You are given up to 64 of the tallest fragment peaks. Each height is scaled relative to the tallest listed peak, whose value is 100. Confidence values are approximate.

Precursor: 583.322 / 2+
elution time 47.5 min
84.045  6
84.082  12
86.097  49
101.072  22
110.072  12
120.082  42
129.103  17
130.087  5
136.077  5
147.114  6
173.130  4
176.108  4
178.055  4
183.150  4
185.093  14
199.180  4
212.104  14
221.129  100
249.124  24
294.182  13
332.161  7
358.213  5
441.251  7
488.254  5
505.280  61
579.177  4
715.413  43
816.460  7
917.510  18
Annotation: 147.11 [y1 +K], 294.18 [y2 +F], 505.28 [y4 +PN], 715.41 [y6 +PL], 358.21 [y6++], 816.46 [y7 +T], 917.51 [y8 +T], 249.12 [b2 +TF], 129.10 [y1-H2O], 130.09 [y1-NH3], 488.25 [y4-NH3], 332.16 [b3-H2O], 221.13 [a2], 212.10 [int PN], 84.08 [immonium K-NH3], 86.10 [immonium L/I], 120.08 [immonium F]
Rank 1: TFTTPLPNFK, probability 99%
Elemental formula: C56H84N12O15
Calculated monoisotopic mass: 1164.6179 Da
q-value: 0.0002
Protein match: Probable serine/threonine-protein kinase nek2 (nek2, Q55BN8)
Taxon: Dictyostelium discoideum
Order not shown by the fragments: T1-F2, P5-L6, P7-N8

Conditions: The analysed material came from Dictyostelium discoideum. The digestion used trypsin. Tandem mass spectra were obtained on Q Exactive by means of HCD fragmentation.